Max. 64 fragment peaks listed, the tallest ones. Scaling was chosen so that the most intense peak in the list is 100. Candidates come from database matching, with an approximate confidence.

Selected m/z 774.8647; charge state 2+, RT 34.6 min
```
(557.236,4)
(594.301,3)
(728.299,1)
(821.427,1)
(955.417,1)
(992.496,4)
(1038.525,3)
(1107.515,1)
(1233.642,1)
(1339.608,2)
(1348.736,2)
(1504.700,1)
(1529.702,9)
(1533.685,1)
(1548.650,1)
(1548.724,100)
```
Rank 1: (pyro)-QVTMNGNNLGFTGGR, 60%
Neutral mass: 1547.715 Da
Peak identities:
- 557.236: b5
- 594.301: y6
- 728.299: b7
- 821.427: y8
- 955.417: b9
- 992.496: y10
- 1548.724: parent

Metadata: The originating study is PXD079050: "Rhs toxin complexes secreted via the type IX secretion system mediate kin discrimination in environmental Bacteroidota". Sample: Chryseobacterium nematophagum. Experimental condition: material: culture supernatant (secreted proteins); genotype: wild type; time: overnight culture; extract: TCA precipitation. Protein cleavage by trypsin. The mass spectrometer was timsTOF HT.